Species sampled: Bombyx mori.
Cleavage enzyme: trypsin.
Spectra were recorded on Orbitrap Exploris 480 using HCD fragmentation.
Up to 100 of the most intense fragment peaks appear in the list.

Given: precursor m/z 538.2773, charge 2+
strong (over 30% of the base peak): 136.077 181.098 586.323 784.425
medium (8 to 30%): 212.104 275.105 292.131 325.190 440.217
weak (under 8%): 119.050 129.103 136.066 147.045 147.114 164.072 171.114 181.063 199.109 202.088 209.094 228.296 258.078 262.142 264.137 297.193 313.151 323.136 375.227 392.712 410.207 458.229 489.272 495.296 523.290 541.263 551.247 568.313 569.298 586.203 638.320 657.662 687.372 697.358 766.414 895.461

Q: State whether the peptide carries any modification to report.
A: Modifications to report: none.

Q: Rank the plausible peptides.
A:
- YQPTPNIDK [99%]

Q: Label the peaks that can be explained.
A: 136.077 immonium Y, 181.098 internal-PT-18, 586.323 y5, 784.425 y7, 292.131 b2, 212.104 internal-PN, 275.105 b2-17, 440.217 internal-PNID, 325.190 internal-PNI, 199.109 internal-PT, 766.414 y7-18, 687.372 y6, 171.114 internal-PT-28, 375.227 y3, 569.298 y5-17, 523.290 internal-PTPNI, 262.142 y2, 638.320 internal-PTPNID, 147.114 y1, 129.103 y1-18, 410.207 internal-PTPN, 489.272 y4, 895.461 y8-17, 568.313 y5-18, 264.137 a2, 392.712 y7^2+, 313.151 internal-TPN

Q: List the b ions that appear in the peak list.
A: b2.

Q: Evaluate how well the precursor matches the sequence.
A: Theoretical m/z 538.2746; mass error +5.1 ppm.

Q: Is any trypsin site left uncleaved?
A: There are none.